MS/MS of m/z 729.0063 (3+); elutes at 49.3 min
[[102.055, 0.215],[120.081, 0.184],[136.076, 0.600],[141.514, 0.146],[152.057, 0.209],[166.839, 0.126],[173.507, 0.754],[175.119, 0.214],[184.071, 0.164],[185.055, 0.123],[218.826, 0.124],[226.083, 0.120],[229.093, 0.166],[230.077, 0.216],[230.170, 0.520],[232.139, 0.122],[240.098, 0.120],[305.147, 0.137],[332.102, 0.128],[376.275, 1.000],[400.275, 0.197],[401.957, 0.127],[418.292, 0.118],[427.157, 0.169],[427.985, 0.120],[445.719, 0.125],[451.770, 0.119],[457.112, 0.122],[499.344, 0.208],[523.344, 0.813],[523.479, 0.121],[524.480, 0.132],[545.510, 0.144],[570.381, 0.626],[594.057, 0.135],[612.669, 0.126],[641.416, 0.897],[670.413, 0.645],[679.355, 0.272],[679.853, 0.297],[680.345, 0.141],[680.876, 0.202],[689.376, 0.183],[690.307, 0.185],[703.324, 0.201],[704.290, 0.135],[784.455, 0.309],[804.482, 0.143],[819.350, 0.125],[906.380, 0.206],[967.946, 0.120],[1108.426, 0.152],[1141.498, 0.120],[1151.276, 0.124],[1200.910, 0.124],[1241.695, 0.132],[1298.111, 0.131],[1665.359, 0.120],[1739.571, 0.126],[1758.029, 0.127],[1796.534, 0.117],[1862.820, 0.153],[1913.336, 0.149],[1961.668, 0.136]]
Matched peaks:
175.119: y1+
690.307: y5+
819.350: y6+
906.380: y7+
1108.426: y9+
400.275: b2+
499.344: b3+
570.381: b4+
641.416: b5+
804.482: b6+
102.055: immonium E
136.076: immonium Y
230.170: whole tag
Proposed sequence: (+229.16)-GLVAAYSGESDSEEEQER
Confidence: 0.99
Runners-up: none
PTMs: a TMT 6/10/11-plex tag on the N-terminus; Elemental formula: C87[13C]4H142N23[15N]O38; Theoretical neutral mass: 2184.0021 Da; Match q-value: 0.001; Residues the ladder does not order: G1-L2, S7-E9, S10-D11, E14-E17

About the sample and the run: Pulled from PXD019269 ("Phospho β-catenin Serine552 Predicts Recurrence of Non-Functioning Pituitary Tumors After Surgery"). Sample organism: Homo sapiens. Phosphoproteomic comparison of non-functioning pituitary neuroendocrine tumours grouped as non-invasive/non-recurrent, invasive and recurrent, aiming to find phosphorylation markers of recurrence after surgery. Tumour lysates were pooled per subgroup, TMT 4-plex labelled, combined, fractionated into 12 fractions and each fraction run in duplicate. Sample details: material: pituitary tumour tissue; clinical group: non-functioning pituitary tumour; extract: TiO2 phosphopeptide enrichment; tmt channels: non-invasive/non-recurrent (126), invasive (127, 129), recurrent (130); fraction: bRPLC fraction 3. Proteolytic enzyme: trypsin. The instrument in this experiment was LTQ Orbitrap; ions were fragmented by HCD.